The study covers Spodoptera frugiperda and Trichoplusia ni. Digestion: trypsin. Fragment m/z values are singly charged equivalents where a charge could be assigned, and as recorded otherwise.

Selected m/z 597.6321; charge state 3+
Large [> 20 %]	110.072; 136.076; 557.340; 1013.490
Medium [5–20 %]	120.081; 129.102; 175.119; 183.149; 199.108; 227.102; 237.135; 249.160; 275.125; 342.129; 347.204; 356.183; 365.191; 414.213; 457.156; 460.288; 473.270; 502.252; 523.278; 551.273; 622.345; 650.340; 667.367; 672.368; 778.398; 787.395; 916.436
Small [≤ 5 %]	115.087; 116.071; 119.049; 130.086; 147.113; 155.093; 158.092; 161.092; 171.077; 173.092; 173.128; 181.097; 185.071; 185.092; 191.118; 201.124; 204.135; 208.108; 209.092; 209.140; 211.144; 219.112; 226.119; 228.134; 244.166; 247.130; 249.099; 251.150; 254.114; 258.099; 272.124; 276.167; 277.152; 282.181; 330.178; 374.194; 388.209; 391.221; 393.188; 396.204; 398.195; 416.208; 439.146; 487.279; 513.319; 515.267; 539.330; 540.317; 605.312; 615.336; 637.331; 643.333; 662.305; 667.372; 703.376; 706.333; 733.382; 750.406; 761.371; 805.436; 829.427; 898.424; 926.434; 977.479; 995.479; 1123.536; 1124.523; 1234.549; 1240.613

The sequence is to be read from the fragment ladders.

The precursor at m/z 597.6321 with charge 3+ has a neutral mass of 1789.874 Da.

y series, read from the C-terminus, starting from water plus a proton (19.018):
y1 175.119: +156.101 = R
y2 276.167: +101.048 = T
y3 347.204: +71.037 = A
y4 460.288: +113.084 = L/I
y5 557.340: +97.052 = P
y6 672.368: +115.028 = D
y7 787.395: +115.027 = D
y8 916.436: +129.041 = E
y9 1013.490: +97.054 = P
y11 1240.613: +227.123 = a gap that may be A + R, or L/I + N, or Q + V (this step gives no order)
Subtracting the last y ion from MH+: 550.27 = a gap, not read here

b ladder, read from the N-terminal end, beginning with a proton (1.007):
b2 277.152: +276.145 = a gap that may be L/I + Y (this step gives no order)
b3 414.213: +137.061 = H
b4 551.273: +137.060 = H
b5 650.340: +99.067 = V
b6 778.398: +128.058 = Q
b 1234.549: +456.151 = a gap, not read here

Sequence with mass gaps: {276.145}HHVQPEDDPLATR. Leu and Ile weigh the same, so both are written L.

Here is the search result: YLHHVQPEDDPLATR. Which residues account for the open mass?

- YL: calculated 276.147, observed 276.145
Peptide mass: 1789.875 Da (calculated).

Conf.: confident
Fragment annotation: imm(H) 110.072, imm(Y) 136.076, y1-NH3 158.092, int. AT 173.092, y1 175.119, int. PL-CO 183.149, int. PE-CO 199.108, int. PE-H2O 209.092, int. HV-CO 209.140, int. PL 211.144, int. QP 226.119, int. PE 227.102, int. VQ 228.134, int. HV 237.135, int. HH-CO 247.130, a2 249.160, int. LH 251.150, int. HH 275.125, y2 276.167, b2 277.152, int. PLA 282.181, y3-NH3 330.178, int. PED 342.129, y3 347.204, int. HVQ 365.191, int. HHV 374.194, int. LHH 388.209, b3-H2O 396.204, b3 414.213, int. PEDD 457.156, y4 460.288, int. LHHV 487.279, int. HHVQ 502.252, a4 523.278, y5-H2O 539.330, y5-NH3 540.317, b4 551.273, y5 557.340, a5 622.345, b5 650.340, y6 672.368, a6 750.406, b6-NH3 761.371, b6 778.398, y7 787.395, y8-H2O 898.424, y8 916.436, y9-H2O 995.479, y9 1013.490, y10-H2O 1123.536, y10-NH3 1124.523, b10 1234.549, y11 1240.613